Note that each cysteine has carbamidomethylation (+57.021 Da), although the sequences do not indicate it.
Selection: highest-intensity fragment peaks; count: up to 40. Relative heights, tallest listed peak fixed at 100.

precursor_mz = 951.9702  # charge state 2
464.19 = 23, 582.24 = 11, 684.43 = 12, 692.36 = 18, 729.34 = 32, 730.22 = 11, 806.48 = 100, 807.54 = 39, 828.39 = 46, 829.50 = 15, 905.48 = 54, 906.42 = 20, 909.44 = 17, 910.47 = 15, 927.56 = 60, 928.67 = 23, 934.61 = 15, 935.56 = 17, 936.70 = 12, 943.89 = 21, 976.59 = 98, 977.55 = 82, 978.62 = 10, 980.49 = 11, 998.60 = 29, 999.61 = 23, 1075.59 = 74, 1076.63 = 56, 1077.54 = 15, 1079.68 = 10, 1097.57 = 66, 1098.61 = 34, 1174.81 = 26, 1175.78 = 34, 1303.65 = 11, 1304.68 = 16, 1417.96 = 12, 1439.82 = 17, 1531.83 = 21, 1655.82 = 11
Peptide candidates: {"DQGADLEVVAVNDLTDTK": 0.99}
Formula: C79H131N21O33; Calculated mass: 1901.9218 Da; Bond coverage: 10 of 17; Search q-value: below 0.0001; Source protein: Glyceraldehyde-3-phosphate dehydrogenase (H641_06730, U1EWK7); Position in protein: 23-40; Species: Cutibacterium granulosum; Observed mass: 1901.926 Da; Residues the ladder does not order: D1-A4, D5-L6, D13-L14, T15-D16, T17-K18
Marked peaks:
464.19 = 23 "y4+", 582.24 = 11 "b6-H2O+", 684.43 = 12 "none", 692.36 = 18 "y6+", 729.34 = 32 "b7+", 730.22 = 11 "b7+ isotope", 806.48 = 100 "y7+", 807.54 = 39 "y7+ isotope", 828.39 = 46 "b8+", 829.50 = 15 "b8+ isotope", 905.48 = 54 "y8+", 906.42 = 20 "y8+ isotope", 909.44 = 17 "b9-H2O+", 910.47 = 15 "none", 927.56 = 60 "b9+", 928.67 = 23 "b9+ isotope", 934.61 = 15 "none", 935.56 = 17 "none", 936.70 = 12 "none", 943.89 = 21 "none", 976.59 = 98 "y9+", 977.55 = 82 "none", 978.62 = 10 "none", 980.49 = 11 "b10-H2O+", 998.60 = 29 "b10+", 999.61 = 23 "b10+ isotope", 1075.59 = 74 "y10+", 1076.63 = 56 "y10+ isotope", 1077.54 = 15 "none", 1079.68 = 10 "b11-H2O+", 1097.57 = 66 "b11+", 1098.61 = 34 "b11+ isotope", 1174.81 = 26 "y11+", 1175.78 = 34 "none", 1303.65 = 11 "y12+", 1304.68 = 16 "none", 1417.96 = 12 "none", 1439.82 = 17 "b14+", 1531.83 = 21 "y14+", 1655.82 = 11 "b16+"

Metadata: The sample under study is from Cutibacterium granulosum DSM 20700. Cleavage enzyme: trypsin. MS instrument: Orbitrap Fusion Lumos | fragmentation: CID. Fragments were measured at unit resolution, so match them within 0.5 m/z.